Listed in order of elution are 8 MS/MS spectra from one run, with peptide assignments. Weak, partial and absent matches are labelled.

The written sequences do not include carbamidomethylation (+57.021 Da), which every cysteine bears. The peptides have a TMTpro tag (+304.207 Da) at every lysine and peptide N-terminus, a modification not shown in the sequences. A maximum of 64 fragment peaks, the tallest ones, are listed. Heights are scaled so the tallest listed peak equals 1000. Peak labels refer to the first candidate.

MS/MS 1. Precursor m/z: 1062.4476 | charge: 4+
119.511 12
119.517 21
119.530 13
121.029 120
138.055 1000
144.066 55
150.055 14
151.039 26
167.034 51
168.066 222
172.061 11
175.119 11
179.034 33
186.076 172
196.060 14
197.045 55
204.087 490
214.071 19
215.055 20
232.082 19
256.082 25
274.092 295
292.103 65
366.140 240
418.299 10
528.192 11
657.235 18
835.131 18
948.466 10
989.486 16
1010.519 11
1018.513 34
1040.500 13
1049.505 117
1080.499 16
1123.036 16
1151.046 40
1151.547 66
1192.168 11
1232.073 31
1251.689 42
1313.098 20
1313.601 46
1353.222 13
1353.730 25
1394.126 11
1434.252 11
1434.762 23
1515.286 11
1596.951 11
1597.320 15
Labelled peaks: no assignments
Leading candidate: unknown

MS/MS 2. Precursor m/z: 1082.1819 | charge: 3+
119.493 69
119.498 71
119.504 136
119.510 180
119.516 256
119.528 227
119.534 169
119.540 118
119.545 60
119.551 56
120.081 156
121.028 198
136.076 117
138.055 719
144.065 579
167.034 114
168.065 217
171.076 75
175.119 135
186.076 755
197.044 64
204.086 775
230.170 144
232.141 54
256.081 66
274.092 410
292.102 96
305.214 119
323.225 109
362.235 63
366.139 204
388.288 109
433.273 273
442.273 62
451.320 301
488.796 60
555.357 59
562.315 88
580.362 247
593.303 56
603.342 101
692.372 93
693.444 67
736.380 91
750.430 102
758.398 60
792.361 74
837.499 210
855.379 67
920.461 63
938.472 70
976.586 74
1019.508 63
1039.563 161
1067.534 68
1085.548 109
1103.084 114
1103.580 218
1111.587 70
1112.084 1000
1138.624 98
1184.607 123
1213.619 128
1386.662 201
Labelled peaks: y1 at 451.32, y2 at 580.36, y3 at 693.44, y5 at 837.50, y7 at 1039.56, y8 at 1138.62, b1 at 433.27, b2 at 562.32, b4 at 736.38, b6 at 938.47, b7 at 1085.55, b8 at 1184.61, b10 at 1386.66, b6-H2O at 920.46, b7-H2O at 1067.53, oxonium HexNAc fragment at 138.06, oxonium HexNAc fragment at 144.07, oxonium HexNAc-2H2O at 168.07, oxonium HexNAc-H2O at 186.08, oxonium HexNAc at 204.09, oxonium NeuAc-H2O at 274.09, oxonium NeuAc at 292.10, oxonium HexHexNAc at 366.14, Y0++ at 1112.08, Y1++ at 1213.62, imm F at 120.08, intact tag at 305.21
Leading candidate: QESSTTFVSDGSLEK plus O-linked sugar of composition HexNAc2Hex2NeuAc1 (+1021.360 Da), site not determined
ID confidence: 0.90

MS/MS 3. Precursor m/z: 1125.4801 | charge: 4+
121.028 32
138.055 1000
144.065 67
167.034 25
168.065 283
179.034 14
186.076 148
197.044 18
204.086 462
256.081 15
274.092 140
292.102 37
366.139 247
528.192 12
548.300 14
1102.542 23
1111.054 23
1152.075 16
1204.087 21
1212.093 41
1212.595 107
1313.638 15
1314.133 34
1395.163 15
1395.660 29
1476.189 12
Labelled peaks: no assignments
Leading candidate: no confident match

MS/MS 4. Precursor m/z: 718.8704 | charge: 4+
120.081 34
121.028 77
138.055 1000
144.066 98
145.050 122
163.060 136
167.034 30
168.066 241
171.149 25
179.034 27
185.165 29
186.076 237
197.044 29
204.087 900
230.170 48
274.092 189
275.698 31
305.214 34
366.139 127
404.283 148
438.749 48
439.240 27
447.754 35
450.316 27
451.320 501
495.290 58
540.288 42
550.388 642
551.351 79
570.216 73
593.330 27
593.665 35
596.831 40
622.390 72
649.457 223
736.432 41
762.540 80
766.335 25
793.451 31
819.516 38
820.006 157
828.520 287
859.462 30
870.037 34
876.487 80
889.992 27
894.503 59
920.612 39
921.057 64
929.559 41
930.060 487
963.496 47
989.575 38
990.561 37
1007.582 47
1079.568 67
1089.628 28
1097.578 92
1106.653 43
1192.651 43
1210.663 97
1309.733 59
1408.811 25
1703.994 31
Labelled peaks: y1 at 451.32, y2 at 550.39, y2++ at 275.70, y3 at 649.46, y4 at 762.54, y6 at 920.61, b1 at 404.28, b2 at 551.35, b3 at 622.39, b4 at 736.43, b5 at 793.45, b6 at 894.50, b7 at 1007.58, b8 at 1106.65, b6-H2O at 876.49, b7-H2O at 989.58, b7-NH3 at 990.56, b8-NH3 at 1089.63, oxonium HexNAc fragment at 138.06, oxonium HexNAc fragment at 144.07, oxonium HexNAc-2H2O at 168.07, oxonium HexNAc-H2O at 186.08, oxonium HexNAc at 204.09, oxonium HexHexNAc at 366.14, Y0++ at 828.52, Y1++ at 930.06, imm F at 120.08, intact tag at 305.21
Leading candidate: VFANGTLVVK, glycosylated (about 1216 Da of glycan, composition uncertain)
ID confidence: 0.90

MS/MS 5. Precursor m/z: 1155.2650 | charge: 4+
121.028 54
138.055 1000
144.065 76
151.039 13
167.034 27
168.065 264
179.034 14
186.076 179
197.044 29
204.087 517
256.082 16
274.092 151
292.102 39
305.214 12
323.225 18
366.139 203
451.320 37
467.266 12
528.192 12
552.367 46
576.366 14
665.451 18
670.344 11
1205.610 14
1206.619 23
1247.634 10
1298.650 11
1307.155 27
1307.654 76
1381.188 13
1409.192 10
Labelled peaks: y1 at 451.32, y2 at 552.37, y3 at 665.45, b3 at 576.37, oxonium HexNAc fragment at 138.06, oxonium HexNAc fragment at 144.07, oxonium HexNAc-2H2O at 168.07, oxonium HexNAc-H2O at 186.08, oxonium HexNAc at 204.09, oxonium NeuAc-H2O at 274.09, oxonium NeuAc at 292.10, oxonium HexHexNAc at 366.14, oxonium Hex2HexNAc at 528.19, Y0++ at 1205.61, Y1++ at 1307.16, intact tag at 305.21, Y1++ isotope at 1307.65
Leading candidate: TAVNCSSDFDACLITK plus an N-glycan near 2206 Da; its composition is open, taking the precursor as the M+2 isotope peak
ID confidence: 0.90

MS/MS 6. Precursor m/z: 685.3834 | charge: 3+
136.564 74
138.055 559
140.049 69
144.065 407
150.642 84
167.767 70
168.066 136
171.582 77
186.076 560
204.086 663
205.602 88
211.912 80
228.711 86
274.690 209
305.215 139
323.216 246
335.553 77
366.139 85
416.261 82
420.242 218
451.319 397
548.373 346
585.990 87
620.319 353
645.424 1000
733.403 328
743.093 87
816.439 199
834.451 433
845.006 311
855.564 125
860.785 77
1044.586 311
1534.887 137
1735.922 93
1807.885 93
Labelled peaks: y1 at 451.32, y2 at 548.37, y2++ at 274.69, y3 at 645.42, y3++ at 323.22, y5 at 855.56, b1 at 420.24, b3 at 620.32, b4 at 733.40, b5 at 834.45, b7 at 1044.59, b5-H2O at 816.44, oxonium HexNAc fragment at 138.06, oxonium HexNAc fragment at 144.07, oxonium HexNAc-2H2O at 168.07, oxonium HexNAc-H2O at 186.08, oxonium HexNAc at 204.09, oxonium HexHexNAc at 366.14, Y0++ at 845.01, intact tag at 305.22
Leading candidate: DEAIT(O-HexNAc1Hex1)PLPPK
ID confidence: 0.90
Calculated mass: 2053.1328 Da | Precursor error: -2.1 ppm | Source protein: Mimecan (OGN, P20774)

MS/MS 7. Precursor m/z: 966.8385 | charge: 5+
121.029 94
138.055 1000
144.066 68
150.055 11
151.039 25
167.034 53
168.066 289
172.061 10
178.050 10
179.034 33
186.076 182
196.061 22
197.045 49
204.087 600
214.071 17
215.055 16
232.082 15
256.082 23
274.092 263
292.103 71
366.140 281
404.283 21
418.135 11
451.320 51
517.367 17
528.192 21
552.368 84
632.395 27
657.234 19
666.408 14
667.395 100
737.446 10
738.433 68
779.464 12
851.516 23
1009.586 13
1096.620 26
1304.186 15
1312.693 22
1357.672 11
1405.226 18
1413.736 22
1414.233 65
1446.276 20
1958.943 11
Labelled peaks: no assignments
Leading candidate: unidentified

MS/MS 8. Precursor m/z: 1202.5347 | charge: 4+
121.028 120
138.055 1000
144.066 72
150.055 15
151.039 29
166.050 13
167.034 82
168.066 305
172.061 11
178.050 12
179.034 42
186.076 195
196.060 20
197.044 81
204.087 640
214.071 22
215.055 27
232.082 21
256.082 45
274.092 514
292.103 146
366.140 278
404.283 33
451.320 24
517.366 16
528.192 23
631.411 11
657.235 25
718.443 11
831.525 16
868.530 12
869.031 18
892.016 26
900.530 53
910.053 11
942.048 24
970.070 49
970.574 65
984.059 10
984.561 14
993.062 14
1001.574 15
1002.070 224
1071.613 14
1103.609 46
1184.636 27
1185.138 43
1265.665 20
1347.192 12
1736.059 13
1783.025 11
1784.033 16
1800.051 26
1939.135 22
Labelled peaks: y1 at 451.32, b1 at 404.28, b2 at 517.37, b3 at 631.41, b4 at 718.44, b5 at 831.53, oxonium HexNAc fragment at 138.06, oxonium HexNAc fragment at 144.07, oxonium HexNAc-2H2O at 168.07, oxonium HexNAc-H2O at 186.08, oxonium HexNAc at 204.09, oxonium NeuAc-H2O at 274.09, oxonium NeuAc at 292.10, oxonium HexHexNAc at 366.14, oxonium Hex2HexNAc at 528.19, oxonium HexHexNAcNeuAc at 657.24, Y1++ at 1002.07, Y2++ at 1103.61, Y3++ at 1184.64, Y0 at 1800.05, Y3++ isotope at 1185.14
Leading candidate: VINSLSM(ox)GINK carrying about 3007 Da of N-glycan of unsettled composition
ID confidence: 0.90

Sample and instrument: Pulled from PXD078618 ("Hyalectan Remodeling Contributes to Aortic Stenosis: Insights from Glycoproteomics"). The sample analysed here came from Homo sapiens. Glycoproteomic profiling of human aortic valve leaflets to study extracellular matrix and proteoglycan (hyalectan) remodeling in calcific aortic valve disease. Control valves from transplant donors were compared with noncalcified and calcified regions of diseased valves, multiplexed by TMTpro labelling with a pooled reference channel. Sample details: material: aortic valve leaflet; extract: guanidine HCl extract, glycopeptide enriched (HILIC-Z); multiplexed groups: control valve, noncalcified and calcified regions of diseased valve, pooled reference. The proteins had been digested by trypsin. Spectra from Orbitrap Ascend, fragmentation method HCD.